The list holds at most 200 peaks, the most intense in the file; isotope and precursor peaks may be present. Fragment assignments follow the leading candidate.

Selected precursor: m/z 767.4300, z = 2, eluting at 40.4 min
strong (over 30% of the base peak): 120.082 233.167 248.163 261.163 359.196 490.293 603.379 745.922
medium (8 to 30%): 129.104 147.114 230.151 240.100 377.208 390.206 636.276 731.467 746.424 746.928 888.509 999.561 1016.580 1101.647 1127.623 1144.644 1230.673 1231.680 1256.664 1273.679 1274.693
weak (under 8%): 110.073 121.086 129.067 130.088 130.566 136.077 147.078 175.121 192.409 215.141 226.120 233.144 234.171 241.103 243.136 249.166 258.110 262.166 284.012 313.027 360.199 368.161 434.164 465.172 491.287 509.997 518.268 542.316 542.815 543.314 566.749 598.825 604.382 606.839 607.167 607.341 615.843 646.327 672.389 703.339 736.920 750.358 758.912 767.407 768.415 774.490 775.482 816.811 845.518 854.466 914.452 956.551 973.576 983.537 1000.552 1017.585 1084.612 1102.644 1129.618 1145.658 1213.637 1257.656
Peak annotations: 120.082 imm. F, 121.086 imm. F 13C, 129.104 y1-H2O, 130.088 y1-NH3, 147.114 y1, 215.141 int LE-CO, 230.151 y2-H2O, 233.167 a2, 234.171 a2 13C, 240.100 int EQ-H2O, 241.103 int EQ-H2O 13C, 243.136 int LE, 248.163 y2, 249.166 y2 13C, 258.110 int EQ, 261.163 b2, 262.166 b2 13C, 359.196 y3-H2O, 360.199 y3-H2O 13C, 377.208 y3, 390.206 b3, 490.293 y4, 518.268 b4, 603.379 y5, 604.382 y5 13C, 731.467 y6, 845.518 y7
Best match: FLEQK[+43.0058]NKLLETK (0.80); alternatively FLEQKNK[+43.0058]LLETK (0.10); alternatively none of these (0.10)
Protein: Keratin, type II cuticular Hb2 (KRT82, Q9NSB4)
Protein's organism: Homo sapiens
Measured neutral mass: 1532.845 Da

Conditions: The sample is from Homo sapiens. The enzyme used for digestion was trypsin. How were the ions fragmented? By HCD.